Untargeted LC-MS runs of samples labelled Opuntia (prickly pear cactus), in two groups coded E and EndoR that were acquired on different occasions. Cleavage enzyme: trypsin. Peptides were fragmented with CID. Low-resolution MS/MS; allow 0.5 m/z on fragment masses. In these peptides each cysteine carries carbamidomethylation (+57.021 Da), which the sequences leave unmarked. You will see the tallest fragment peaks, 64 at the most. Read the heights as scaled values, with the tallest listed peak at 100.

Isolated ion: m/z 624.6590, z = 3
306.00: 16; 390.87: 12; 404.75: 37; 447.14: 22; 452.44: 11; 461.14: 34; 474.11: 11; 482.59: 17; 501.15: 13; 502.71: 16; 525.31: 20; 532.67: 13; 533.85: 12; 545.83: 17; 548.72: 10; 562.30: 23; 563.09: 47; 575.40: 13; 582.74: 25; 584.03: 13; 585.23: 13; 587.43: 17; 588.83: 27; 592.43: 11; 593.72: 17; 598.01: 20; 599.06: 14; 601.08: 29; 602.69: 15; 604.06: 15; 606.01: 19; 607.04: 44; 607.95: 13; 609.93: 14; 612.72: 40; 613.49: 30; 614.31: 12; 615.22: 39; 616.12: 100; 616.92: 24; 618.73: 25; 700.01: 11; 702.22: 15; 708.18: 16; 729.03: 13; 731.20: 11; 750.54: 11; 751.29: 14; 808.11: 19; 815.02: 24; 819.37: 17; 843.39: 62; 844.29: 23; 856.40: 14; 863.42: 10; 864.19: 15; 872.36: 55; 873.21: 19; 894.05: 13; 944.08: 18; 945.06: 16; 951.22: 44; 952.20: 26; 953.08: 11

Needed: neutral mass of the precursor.
M = (m/z − 1.00728) × 3 = 1870.955 Da.

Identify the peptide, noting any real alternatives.
KDEAINHLGADSFLVSR, confident

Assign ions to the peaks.
474.11 y4; 750.54 y14++; 815.02 y15++; 872.36 y16++; 404.75 b7++; 461.14 b8++; 525.31 b10++; 582.74 b11++; 700.01 b13++

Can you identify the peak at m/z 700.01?
At m/z 700.01 the ion is b13++, which denotes the first 13 residues (KDEAINHLGADSF), charge 2+.

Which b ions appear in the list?
b7, b8, b10, b11 and b13.

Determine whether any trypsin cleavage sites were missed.
1 skipped, after K1.